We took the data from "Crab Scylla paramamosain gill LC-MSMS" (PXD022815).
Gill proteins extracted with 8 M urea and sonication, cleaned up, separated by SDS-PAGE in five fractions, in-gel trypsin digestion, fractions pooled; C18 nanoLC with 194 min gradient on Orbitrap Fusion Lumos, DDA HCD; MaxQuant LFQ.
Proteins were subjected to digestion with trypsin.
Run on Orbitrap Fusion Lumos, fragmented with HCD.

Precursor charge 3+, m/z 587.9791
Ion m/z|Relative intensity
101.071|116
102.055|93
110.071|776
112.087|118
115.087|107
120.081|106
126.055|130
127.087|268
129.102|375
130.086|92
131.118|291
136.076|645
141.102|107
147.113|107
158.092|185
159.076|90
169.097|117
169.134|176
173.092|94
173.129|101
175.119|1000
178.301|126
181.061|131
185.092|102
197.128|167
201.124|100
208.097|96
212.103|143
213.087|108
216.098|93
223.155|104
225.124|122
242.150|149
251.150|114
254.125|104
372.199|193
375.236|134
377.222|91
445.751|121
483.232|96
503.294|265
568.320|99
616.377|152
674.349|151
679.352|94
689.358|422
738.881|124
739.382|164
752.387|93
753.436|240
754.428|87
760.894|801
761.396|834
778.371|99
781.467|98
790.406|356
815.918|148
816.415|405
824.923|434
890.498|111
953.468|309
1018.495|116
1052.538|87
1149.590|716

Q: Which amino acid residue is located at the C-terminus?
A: Arginine, R.

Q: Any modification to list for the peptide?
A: Nope.

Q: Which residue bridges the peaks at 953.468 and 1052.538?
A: Gap 99.070: valine (V), residue mass 99.068.

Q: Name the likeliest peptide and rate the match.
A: IQTNRPVYTGEQTVR
Estimated probability: 0.99

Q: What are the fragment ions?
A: imm Q 101.07; imm E 102.06; imm R-NH3 112.09; imm Y 136.08; y1-NH3 158.09; internal TG 159.08; internal PV-CO 169.13; internal TV-CO 173.13; y1 175.12; internal PV 197.13; internal TV 201.12; internal TN 216.10; b2-NH3 225.12; b2 242.15; internal TNR 372.20; y3 375.24; y4 503.29; y6 689.36; y13-NH3++ 752.39; y13++ 760.89; y13++ iso1 761.40; y7 790.41; y14-H2O++ 815.92; y14-NH3++ 816.42; y14++ 824.92; y8 953.47; y9 1052.54; y10 1149.59

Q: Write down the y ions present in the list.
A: y1, y3, y4, y6, y7, y8, y9, y10, y13 and y14.

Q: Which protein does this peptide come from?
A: CD109 antigen (O3P69_012881, A0AAW0TS21), residues 112 to 126.

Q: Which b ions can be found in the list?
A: b2.